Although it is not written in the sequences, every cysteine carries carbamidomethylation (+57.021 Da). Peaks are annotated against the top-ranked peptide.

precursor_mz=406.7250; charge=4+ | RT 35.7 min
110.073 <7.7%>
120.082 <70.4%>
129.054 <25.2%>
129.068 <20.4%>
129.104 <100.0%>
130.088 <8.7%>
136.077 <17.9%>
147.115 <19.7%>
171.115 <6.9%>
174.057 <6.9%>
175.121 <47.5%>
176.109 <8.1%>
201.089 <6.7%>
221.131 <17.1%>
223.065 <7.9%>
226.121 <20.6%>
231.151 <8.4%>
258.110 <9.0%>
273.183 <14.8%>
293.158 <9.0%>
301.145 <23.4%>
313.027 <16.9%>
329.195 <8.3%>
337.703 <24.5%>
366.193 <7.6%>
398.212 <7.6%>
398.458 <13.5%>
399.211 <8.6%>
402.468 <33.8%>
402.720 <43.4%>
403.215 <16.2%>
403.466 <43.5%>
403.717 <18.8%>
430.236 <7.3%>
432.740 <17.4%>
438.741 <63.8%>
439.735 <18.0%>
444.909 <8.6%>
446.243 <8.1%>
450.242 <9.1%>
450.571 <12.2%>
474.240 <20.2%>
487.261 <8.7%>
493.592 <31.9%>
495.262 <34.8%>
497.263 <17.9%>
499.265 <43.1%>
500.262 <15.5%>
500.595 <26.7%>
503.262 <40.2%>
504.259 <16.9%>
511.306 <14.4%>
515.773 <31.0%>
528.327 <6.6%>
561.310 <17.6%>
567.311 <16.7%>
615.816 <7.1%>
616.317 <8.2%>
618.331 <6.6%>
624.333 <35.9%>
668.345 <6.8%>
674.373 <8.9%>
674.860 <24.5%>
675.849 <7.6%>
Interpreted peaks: [(175.121, "y1 +R"), (504.259, "y4-H2O"), (618.331, "y5-NH3"), (616.317, "b10-H2O^2+"), (402.468, "p-NH3^4+"), (120.082, "immonium F"), (402.720, "p-NH3^4+ iso1")]
Sequences that fit:
1. QFTNKEKLIM[+15.9949]ISR | tentative, 40%

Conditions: This one is from Homo sapiens. Digestion of the proteins employed trypsin. How were the ions fragmented? By HCD.